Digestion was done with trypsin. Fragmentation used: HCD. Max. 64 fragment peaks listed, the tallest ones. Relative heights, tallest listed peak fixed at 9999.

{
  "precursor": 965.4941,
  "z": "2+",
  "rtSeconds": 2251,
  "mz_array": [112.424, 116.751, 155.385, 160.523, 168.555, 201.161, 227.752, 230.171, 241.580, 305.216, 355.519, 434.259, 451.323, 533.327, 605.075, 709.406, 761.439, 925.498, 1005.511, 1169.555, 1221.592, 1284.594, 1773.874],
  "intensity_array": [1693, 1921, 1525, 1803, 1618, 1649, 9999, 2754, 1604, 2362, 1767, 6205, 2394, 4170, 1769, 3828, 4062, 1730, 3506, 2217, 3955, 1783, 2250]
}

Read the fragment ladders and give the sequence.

The precursor has m/z 965.4941 and charge 2+, which gives a neutral mass of 1928.974 Da.

y series from the C-terminal end, starting value H2O + H+ (19.018):
y1 451.323: +432.305 = K(+304.21)
y3 709.406: +258.083 = tentatively E + E
y? 1169.555: +460.149 = a stretch of undetermined residues
y? 1284.594: +115.039 = D
What is left from the last y ion to MH+: 645.39 = a stretch of undetermined residues

b ions in order from the N-terminus, measured from a proton (1.007):
b1 434.259: +433.252 = E with the terminal +304.21
b2 533.327: +99.068 = V
b4 761.439: +228.112 = a gap that may be D + L/I, or E + V, or M + P (this step gives no order)
b6 1005.511: +244.072 = a gap that may be D + E, or M(+15.99) + P (this step gives no order)
b8 1221.592: +216.081 = a gap that may be D + T, or E + S (this step gives no order)
Last b -> MH+ - H2O (whole peptide): 690.38 = a stretch of undetermined residues

b 533.327 plus y 1284.594 differs from the neutral mass plus two protons by 113.07 = L/I

These steps get as far as (tmtpro)-EVLD<gap 244.072><gap 216.081><gap 258.083>K(tmtpro), leaving the gaps open. Mass does not tell L from I, so L stands for either.

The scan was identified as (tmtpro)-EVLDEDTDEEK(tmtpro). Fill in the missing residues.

244.072: ED, 244.070 by calculation
216.081: TD, 216.075 by calculation
258.083: EE, 258.085 by calculation
Calculated mass 1928.971 Da; observed 1928.974 Da.

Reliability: 99%
Peak labels: {"451.323": "y1 +K(tmtpro)", "709.406": "y3 +EE", "1169.555": "y7", "1284.594": "y8 +D", "434.259": "b1 +(tmtpro)-E", "533.327": "b2 +V", "761.439": "b4 +LD", "1005.511": "b6 +ED", "1221.592": "b8 +TD", "305.216": "intact tag"}